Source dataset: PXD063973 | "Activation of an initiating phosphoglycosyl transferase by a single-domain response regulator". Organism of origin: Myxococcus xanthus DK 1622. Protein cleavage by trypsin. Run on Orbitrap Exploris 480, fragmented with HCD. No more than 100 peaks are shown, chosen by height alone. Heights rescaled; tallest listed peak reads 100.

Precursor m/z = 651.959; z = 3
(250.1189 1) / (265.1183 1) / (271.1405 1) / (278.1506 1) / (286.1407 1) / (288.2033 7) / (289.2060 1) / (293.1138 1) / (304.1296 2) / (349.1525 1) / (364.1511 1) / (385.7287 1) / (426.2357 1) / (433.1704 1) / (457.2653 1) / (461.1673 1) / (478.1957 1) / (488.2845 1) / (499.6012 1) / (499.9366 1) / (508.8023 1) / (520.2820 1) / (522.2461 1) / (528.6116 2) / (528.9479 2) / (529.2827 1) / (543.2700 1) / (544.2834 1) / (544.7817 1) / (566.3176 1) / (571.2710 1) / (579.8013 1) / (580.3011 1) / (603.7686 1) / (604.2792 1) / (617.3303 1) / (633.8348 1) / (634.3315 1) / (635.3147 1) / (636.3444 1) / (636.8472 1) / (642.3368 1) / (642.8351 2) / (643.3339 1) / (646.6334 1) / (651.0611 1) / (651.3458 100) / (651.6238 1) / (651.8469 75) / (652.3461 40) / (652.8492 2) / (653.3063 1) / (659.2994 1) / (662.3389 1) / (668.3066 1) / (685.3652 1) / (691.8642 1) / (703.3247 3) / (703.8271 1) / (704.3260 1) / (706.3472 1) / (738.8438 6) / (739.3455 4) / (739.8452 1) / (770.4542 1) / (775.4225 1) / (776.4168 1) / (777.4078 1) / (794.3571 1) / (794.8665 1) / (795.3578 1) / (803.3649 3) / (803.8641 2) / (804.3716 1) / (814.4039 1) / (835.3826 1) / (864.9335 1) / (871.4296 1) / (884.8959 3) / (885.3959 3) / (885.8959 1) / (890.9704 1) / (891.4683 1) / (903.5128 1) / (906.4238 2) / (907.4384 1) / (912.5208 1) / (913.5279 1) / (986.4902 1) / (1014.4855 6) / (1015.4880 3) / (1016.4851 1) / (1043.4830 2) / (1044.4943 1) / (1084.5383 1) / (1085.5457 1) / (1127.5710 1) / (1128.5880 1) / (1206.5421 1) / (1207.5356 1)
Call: ANYEAAQYHAEADELMK
Confidence: near certain
Other candidates: none
Calculated mass: 1952.8574 Da
Matched intensity: 14%
Bond coverage: 12 of 16
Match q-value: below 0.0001
Protein: FHA domain/tetratricopeptide repeat protein (MXAN_3108, Q1D7R2)
Precursor neutral mass: 1952.855 Da
Peak identities: y2 = 278.1506 | y4 = 520.2820 | y5 = 635.3147 | y6 = 706.3472 | y7 = 835.3826 | y8 = 906.4238 | y9 = 1043.4830 | y9²⁺ = 522.2461 | y10 = 1206.5421 | y10²⁺ = 603.7686 | y12²⁺ = 703.3247 | y13²⁺ = 738.8438 | y14²⁺ = 803.3649 | y15²⁺ = 884.8959 | b3 = 349.1525 | b4 = 478.1957 | y11-NH3²⁺ = 659.2994 | y14-H2O²⁺ = 794.3571 | b4-NH3 = 461.1673 | int(AAQ) = 271.1405 | int(YEA) = 364.1511 | y12²⁺+i = 703.8271 | y12²⁺+2i = 704.3260 | y13²⁺+i = 739.3455 | y13²⁺+2i = 739.8452 | y14²⁺+i = 803.8641 | y14²⁺+2i = 804.3716 | y15²⁺+i = 885.3959 | y15²⁺+2i = 885.8959 | y9+i = 1044.4943 | y10+i = 1207.5356